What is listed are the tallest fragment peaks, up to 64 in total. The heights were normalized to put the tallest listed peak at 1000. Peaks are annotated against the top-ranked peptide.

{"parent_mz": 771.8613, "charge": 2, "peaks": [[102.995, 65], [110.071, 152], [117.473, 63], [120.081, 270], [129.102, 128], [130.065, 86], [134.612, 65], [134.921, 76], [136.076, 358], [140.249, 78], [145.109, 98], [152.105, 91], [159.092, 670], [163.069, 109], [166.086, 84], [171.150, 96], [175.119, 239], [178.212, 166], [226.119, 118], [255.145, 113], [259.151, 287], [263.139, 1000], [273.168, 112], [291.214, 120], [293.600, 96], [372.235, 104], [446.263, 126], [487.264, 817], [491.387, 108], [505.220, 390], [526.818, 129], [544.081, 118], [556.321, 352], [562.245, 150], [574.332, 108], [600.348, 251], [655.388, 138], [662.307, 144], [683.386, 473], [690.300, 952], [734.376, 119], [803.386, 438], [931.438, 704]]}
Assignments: 166.086 is y1 +F; 263.139 is y2 +P; 505.220 is b4; 562.245 is b5 +G; 690.300 is b6 +Q; 803.386 is b7 +L; 931.438 is b8 +Q; 662.307 is a6; 120.081 is Imm-F; 136.076 is Imm-Y; 159.092 is Imm-W; 145.109 is tag ion
Leading candidate: [iTRAQ4plex]-MGGDGQLQYWPF (99%)
Modified residues: an iTRAQ 4-plex tag on the N-terminus
Elemental formula: C69[13C]3H99N16[15N]O19S
Theoretical neutral mass: 1541.7095 Da
Mass error: -0.9 ppm
Explained intensity: 51%
Bonds covered: 7 of 11
Peptide ends: one end was not made by the enzyme
Stretches of unproven order: M1-D4, Y9-W10

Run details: Organism(s): Mus musculus. Experimental condition: material: sperm; itraq mix: Cmtm4 knockout and wild type. Digestion: trypsin. Acquisition was done on Q Exactive.